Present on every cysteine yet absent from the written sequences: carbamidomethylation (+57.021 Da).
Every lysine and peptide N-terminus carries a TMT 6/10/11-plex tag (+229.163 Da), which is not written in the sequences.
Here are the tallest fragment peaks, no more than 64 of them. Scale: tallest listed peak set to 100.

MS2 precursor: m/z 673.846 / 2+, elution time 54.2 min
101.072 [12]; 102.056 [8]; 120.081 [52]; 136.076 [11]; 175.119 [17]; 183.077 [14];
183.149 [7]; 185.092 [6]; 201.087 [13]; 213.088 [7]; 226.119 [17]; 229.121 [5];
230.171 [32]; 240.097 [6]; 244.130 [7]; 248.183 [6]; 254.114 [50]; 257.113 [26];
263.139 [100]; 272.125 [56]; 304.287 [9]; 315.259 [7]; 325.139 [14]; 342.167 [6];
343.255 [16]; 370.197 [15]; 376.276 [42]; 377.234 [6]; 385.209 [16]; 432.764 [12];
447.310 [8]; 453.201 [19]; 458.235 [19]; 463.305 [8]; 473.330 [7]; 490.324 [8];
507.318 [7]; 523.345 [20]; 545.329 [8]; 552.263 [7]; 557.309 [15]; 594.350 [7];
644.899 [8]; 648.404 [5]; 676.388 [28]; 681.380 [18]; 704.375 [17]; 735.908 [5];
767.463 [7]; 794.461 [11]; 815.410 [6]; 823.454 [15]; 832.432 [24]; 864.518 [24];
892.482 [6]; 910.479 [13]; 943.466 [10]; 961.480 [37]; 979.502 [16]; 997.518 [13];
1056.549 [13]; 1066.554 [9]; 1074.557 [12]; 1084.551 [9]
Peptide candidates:
* IFGEFSSSPF - 0.99
Monoisotopic mass: 1345.6757 Da
Matched intensity: 42%
Backbone bonds with an ion: 7 of 9
Neutral mass: 1345.677 Da
Order not shown by the fragments: G3-E4, P9-F10
Assignments: y2 (263.139) | b1 (343.255) | b2 (490.324) | b4 (676.388) | b5 (823.454) | b6 (910.479) | b7 (997.518) | b8 (1084.551) | b6-18 (892.482) | b7-18 (979.502) | a1 (315.259) | int(SSP-18) (254.114) | int(SSP) (272.125) | immonium E (102.056) | immonium F (120.081) | intact tag (230.171)

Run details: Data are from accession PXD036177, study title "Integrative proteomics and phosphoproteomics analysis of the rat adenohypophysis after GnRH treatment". Sample: Rattus norvegicus. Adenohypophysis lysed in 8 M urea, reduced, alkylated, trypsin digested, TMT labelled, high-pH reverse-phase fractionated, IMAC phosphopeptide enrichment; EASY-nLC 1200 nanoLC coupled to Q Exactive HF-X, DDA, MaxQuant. Experimental condition: material: adenohypophysis; multiplexed conditions: negative control and GnRH (gonadorelin) treated. The peptides result from digestion with trypsin. Fragmentation = HCD.